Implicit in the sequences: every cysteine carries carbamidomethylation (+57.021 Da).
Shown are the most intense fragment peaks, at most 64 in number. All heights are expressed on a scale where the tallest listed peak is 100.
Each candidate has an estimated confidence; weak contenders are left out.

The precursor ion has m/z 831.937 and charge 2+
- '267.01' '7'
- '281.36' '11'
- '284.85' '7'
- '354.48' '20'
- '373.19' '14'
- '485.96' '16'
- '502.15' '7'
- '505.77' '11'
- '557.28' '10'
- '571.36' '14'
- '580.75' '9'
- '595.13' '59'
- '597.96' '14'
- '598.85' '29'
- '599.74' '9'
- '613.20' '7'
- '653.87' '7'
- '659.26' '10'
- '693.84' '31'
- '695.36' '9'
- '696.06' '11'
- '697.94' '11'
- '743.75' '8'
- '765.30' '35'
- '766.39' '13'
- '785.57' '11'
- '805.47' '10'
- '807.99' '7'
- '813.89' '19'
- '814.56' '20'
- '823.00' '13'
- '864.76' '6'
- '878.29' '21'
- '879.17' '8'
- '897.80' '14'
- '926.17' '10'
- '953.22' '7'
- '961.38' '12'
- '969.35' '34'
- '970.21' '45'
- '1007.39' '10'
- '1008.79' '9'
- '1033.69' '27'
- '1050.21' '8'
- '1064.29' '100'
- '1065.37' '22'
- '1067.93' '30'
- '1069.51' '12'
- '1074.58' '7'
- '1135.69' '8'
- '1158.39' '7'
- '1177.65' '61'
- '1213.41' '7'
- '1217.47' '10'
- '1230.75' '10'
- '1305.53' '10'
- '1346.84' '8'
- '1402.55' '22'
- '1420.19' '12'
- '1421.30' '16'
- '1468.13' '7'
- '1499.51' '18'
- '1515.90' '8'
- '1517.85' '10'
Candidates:
- IEDQLGELAVYDGLK 99%
Elemental formula: C74H119N17O26; Backbone bonds with an ion: 8 of 14; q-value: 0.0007; Organism: Trichococcus patagoniensis; Measured neutral mass: 1661.859 Da
Ions assigned:
* 485.96 = b4+
* 595.13 = y5+
* 765.30 = y7+
* 766.39 = y7+ iso1
* 823.00 = p-H2O++
* 878.29 = y8+
* 879.17 = y8+ iso1
* 969.35 = b9+
* 1007.39 = y9+
* 1050.21 = b10-H2O+
* 1064.29 = y10+
* 1065.37 = y10+ iso1
* 1177.65 = y11+
* 1213.41 = b11-H2O+
* 1305.53 = y12+
* 1402.55 = y13-H2O+
* 1499.51 = b14-NH3+

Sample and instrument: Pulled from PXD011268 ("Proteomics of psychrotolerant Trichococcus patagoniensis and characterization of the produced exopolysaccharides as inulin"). Sample species: Trichococcus patagoniensis. The sample: strain: DSM 18806T; material: cells; treatment: growth at 30 °C; extract: French press lysate, in-gel tryptic digest; fraction: gel slice d. The digest was prepared with trypsin. The instrument in this experiment was LTQ Orbitrap; ions were fragmented by CID. Fragment masses are of low resolution, good to about 0.5 m/z.